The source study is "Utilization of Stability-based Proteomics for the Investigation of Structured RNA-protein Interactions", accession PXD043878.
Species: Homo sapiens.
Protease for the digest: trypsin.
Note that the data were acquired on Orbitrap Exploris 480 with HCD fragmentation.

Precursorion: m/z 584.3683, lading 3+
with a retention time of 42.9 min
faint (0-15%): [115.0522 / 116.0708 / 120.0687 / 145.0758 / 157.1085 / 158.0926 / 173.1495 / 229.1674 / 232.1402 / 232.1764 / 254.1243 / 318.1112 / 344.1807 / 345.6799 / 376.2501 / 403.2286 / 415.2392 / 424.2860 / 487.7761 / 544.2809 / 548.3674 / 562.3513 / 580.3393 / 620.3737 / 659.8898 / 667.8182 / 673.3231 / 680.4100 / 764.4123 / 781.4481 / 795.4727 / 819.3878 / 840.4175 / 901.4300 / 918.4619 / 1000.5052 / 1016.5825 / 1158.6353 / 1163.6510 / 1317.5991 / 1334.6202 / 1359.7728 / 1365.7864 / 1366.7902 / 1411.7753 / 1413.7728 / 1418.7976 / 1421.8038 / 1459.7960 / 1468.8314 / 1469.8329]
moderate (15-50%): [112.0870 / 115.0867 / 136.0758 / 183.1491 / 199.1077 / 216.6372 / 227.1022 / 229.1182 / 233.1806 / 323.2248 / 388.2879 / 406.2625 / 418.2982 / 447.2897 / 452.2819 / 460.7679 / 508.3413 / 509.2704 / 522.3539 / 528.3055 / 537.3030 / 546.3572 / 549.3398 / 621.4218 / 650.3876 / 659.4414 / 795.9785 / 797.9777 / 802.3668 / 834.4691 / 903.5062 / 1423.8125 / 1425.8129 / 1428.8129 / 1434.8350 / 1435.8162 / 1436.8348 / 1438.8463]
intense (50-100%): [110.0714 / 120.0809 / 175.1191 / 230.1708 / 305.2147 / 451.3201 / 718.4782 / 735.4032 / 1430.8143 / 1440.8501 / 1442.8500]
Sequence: [+304.2071]-TMLNRIPLGK[+304.2071]
Confidence: 0.90
Modified residues: a TMTpro tag on the N-terminus and a TMTpro tag on K10; Bonds covered: 8 of 9; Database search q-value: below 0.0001; Source protein: L-xylulose reductase (DCXR, Q7Z4W1); Species: Homo sapiens
Fragment ions:
451.3201 → y1+
508.3413 → y2+
621.4218 → y3+
718.4782 → y4+
406.2625 → b1+
537.3030 → b2+
650.3876 → b3+
460.7679 → b5++
903.5062 → b5-NH3+
1016.5825 → b6-NH3+
112.0870 → imm R-NH3
305.2147 → cleaved tag